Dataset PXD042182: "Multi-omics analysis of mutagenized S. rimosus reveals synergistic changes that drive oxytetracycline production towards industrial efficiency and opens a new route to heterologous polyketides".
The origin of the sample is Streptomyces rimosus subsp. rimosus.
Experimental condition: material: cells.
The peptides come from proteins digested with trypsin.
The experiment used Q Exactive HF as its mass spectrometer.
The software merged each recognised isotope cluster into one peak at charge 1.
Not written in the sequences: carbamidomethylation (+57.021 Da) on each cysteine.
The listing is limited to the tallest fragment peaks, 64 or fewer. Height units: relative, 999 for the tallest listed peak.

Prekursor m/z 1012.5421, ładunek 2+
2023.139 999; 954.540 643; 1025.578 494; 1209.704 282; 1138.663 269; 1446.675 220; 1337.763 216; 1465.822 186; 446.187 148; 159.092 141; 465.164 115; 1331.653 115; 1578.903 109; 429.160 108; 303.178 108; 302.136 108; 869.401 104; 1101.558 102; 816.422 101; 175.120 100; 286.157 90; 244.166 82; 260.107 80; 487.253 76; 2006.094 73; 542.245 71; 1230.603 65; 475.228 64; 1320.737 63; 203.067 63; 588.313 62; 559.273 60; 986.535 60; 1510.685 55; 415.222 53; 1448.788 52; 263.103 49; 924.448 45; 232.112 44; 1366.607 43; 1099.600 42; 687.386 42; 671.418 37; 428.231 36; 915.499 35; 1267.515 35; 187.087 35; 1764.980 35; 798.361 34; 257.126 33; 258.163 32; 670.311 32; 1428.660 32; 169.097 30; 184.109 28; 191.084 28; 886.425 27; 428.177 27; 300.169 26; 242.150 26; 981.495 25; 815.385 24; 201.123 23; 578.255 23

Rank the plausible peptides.
1) QMWLQQAIAPGEINAVVR (prob. 99%)

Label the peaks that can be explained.
  175.12 y1
  671.42 y6
  954.54 y9
  1025.58 y10
  1138.66 y11
  1209.70 y12
  1337.76 y13
  1465.82 y14
  1578.90 y15
  1764.98 y16
  260.11 b2
  446.19 b3
  559.27 b4
  815.39 b6
  886.43 b7
  1320.74 y13-NH3
  1448.79 y14-NH3
  428.18 b3-H2O
  429.16 b3-NH3
  542.25 b4-NH3
  670.31 b5-NH3
  798.36 b6-NH3
  869.40 b7-NH3
  981.50 b8-H2O
  232.11 a2
  169.10 internal-AP
  242.15 internal-LQ
  257.13 internal-QQ
  300.17 internal-WL
  428.23 internal-WLQ
  159.09 immonium W

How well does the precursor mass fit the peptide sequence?
The m/z should be 1012.5409 in theory, so the error is +1.2 ppm.